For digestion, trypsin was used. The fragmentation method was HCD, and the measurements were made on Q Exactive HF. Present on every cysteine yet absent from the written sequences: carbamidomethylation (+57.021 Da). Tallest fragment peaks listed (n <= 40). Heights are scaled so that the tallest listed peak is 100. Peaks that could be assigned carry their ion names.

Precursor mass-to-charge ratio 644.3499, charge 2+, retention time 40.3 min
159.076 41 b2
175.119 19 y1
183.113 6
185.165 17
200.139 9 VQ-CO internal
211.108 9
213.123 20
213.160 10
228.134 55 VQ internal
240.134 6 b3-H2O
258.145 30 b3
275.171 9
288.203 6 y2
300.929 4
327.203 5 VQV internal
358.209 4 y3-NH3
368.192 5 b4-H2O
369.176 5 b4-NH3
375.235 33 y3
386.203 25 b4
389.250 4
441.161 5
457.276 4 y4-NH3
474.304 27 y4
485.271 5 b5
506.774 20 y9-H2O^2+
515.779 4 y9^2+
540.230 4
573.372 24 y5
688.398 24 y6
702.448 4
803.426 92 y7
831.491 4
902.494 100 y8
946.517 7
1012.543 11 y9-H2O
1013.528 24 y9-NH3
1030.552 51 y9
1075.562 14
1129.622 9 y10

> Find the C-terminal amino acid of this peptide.
Arginine, R.

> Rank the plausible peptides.
#1 SAVQVDDVVSIR [99%]